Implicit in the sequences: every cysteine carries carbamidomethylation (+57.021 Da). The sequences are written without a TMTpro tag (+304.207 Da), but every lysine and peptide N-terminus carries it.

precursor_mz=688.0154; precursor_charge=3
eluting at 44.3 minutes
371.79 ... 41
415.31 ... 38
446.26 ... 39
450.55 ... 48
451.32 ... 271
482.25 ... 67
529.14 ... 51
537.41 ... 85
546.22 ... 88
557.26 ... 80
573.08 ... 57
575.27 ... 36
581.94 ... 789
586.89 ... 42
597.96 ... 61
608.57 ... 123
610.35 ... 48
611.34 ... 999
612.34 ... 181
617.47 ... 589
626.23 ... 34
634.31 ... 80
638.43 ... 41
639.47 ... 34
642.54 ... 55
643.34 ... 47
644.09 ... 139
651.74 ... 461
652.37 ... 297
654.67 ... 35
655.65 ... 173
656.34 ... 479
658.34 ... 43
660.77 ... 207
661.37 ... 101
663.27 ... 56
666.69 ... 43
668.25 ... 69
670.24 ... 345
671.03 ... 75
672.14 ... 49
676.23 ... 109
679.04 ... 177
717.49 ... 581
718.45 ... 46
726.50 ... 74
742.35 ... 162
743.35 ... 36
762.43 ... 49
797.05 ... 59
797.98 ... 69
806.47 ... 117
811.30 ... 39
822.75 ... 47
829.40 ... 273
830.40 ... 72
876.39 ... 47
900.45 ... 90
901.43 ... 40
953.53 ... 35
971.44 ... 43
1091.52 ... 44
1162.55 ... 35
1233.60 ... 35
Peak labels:
451.32  y1 +K
611.34  y2 +C
742.35  y3 +M
371.79  y3²⁺
829.40  y4 +S
415.31  y4²⁺
900.45  y5 +A
971.44  y6 +A
634.31  b3 +NSQ
762.43  b4 +Q
876.39  b5 +N
482.25  b6²⁺ +S
1091.52  b7 +Q
546.22  b7²⁺
1162.55  b8 +A
581.94  b8²⁺
1233.60  b9 +A
617.47  b9²⁺
660.77  b10²⁺ +S
726.50  b11²⁺ +M
806.47  b12²⁺ +C
537.41  b7-H2O²⁺
608.57  b9-H2O²⁺
651.74  b10-H2O²⁺
717.49  b11-H2O²⁺
612.34  y2+i
743.35  y3+i
830.40  y4+i
901.43  y5+i
Interpretation: NSQQNSQAASMCK (prob. 0.99)
Chemical formula: C70[13C]14H142N22[15N]4O29S2 | Mass error: +0.7 ppm | Intensity explained: 64% | Protein: FKBP-associated protein, isoform CRA_a (Glmn, A6KPI8) | Position in protein: 524-536 | Measured neutral mass: 2061.024 Da

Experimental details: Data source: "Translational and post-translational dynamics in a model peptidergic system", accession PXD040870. Sample species: Rattus norvegicus. The protease here was trypsin. The fragmentation method was CID, and the measurements were made on Orbitrap Fusion Lumos. The fragment scans are low resolution (about ±0.5 m/z).